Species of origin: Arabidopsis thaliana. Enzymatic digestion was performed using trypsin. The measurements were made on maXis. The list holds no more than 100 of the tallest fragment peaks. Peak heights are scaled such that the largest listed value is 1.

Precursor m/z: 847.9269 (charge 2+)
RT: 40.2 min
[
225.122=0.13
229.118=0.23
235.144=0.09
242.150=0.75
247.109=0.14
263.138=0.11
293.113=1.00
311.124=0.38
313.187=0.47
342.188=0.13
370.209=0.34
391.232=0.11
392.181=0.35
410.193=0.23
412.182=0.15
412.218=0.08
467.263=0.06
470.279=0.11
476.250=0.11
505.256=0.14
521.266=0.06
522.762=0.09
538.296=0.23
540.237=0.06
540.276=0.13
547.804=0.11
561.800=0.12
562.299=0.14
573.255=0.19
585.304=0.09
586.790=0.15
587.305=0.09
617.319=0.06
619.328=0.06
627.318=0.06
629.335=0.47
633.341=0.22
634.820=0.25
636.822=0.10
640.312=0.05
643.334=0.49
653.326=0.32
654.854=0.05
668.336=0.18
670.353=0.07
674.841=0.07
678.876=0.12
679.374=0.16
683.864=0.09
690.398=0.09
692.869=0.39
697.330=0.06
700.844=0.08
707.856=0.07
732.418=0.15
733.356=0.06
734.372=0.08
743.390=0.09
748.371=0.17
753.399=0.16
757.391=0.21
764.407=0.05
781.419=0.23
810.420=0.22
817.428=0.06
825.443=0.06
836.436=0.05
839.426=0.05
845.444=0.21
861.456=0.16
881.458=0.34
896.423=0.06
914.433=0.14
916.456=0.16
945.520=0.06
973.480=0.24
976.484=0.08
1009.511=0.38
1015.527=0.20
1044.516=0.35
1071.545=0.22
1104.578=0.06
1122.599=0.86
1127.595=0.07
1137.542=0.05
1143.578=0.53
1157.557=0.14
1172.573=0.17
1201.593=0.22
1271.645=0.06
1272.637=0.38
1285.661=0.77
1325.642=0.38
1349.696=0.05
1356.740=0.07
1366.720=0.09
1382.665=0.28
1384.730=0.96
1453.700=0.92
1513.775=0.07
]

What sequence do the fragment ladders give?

With m/z 847.9269 and charge 2+, the precursor has a neutral mass of 1693.839 Da.

The y-ion series, read from the C-terminus, with a start of 19.018 (water plus a proton):
y2 311.124: +292.106 = a mass that would fit E + Y
y3 410.193: +99.069 = V
y4 573.255: +163.062 = Y
y? 914.433: +341.178 = a gap, left open
y? 1157.557: +243.124 = a mass that would fit D + K, or R + S
y? 1325.642: +168.085 = a mass that would fit A + P
y? 1382.665: +57.023 = G
y? 1453.700: +71.035 = A
From the last y ion to the intact peptide (MH+): 241.15 = a mass that would fit L/I + Q

b ions: N-terminus first, starting mass one proton (1.007):
b2 242.150: +241.143 = a mass that would fit L/I + Q
b3 313.187: +71.037 = A
b4 370.209: +57.022 = G
b5 467.263: +97.054 = P
b6 538.296: +71.033 = A
b7 653.326: +115.030 = D
b8 781.419: +128.093 = K
b10 1009.511: +228.092 = a mass that would fit D + L/I, or E + V, or M + P, or N + N
b11 1122.599: +113.088 = L/I
b12 1285.661: +163.062 = Y
b13 1384.730: +99.069 = V
b14 1513.775: +129.045 = E
Taking water and the last b ion from MH+ leaves 163.06 = Y

Together the steps give <241.143>AGPADK<228.092>LYVEY, with each open stretch written as its mass. I and L are not distinguished.

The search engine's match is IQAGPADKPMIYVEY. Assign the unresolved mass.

241.143 Da is IQ, whose residues add up to 241.143.
228.092 Da is PM, whose residues add up to 228.093.
Whole peptide: calculated 1693.839 Da, measured 1693.839.

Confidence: near certain
Peak assignments: y2 (311.124) | y3 (410.193) | y4 (573.255) | y7 (914.433) | y9 (1157.557) | y11 (1325.642) | y12 (1382.665) | y13 (1453.700) | b2 (242.150) | b3 (313.187) | b4 (370.209) | b5 (467.263) | b6 (538.296) | b7 (653.326) | b8 (781.419) | b10 (1009.511) | b10^2 (505.256) | b11 (1122.599) | b11^2 (561.800) | b12 (1285.661) | b12^2 (643.334) | b13 (1384.730) | b13^2 (692.869) | b14 (1513.775) | b14^2 (757.391) | y2-H2O (293.113) | y3-H2O (392.181) | y5-H2O (668.336) | y7-H2O (896.423) | b2-NH3 (225.122) | b9-NH3 (861.456) | b11-H2O (1104.578) | b12-NH3^2 (634.820) | b13-H2O (1366.720) | b13-H2O^2 (683.864) | a13 (1356.740) | internal VE (229.118) | internal YV-CO (235.144) | internal YV (263.138) | internal PMI (342.188) | internal PADK (412.218) | internal KPMI (470.279) | internal PADKPM (640.312) | internal PMIYVE (733.356) | b11^2 isotope (562.299)